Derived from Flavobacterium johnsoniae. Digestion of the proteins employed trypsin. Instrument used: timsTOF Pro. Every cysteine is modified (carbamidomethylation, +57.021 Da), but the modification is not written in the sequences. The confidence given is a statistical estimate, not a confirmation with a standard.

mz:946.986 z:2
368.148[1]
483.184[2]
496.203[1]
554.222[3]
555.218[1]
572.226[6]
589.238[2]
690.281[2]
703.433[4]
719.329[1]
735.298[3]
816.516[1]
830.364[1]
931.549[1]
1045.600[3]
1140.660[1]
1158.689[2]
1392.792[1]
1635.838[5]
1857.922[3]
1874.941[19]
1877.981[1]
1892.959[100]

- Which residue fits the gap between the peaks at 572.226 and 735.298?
  The separation is 163.072, consistent with tyrosine (Y) at residue mass 163.063.

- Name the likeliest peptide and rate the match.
  EQQDAYINDISEVIKK
Reliability: almost certain

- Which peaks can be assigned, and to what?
  703.433,y6
816.516,y7
931.549,y8
1045.600,y9
1158.689,y10
1392.792,y12
1635.838,y14
572.226,b5
735.298,b6
1140.660,y10-H2O
483.184,b4-H2O
554.222,b5-H2O
830.364,b7-H2O
1892.959,parent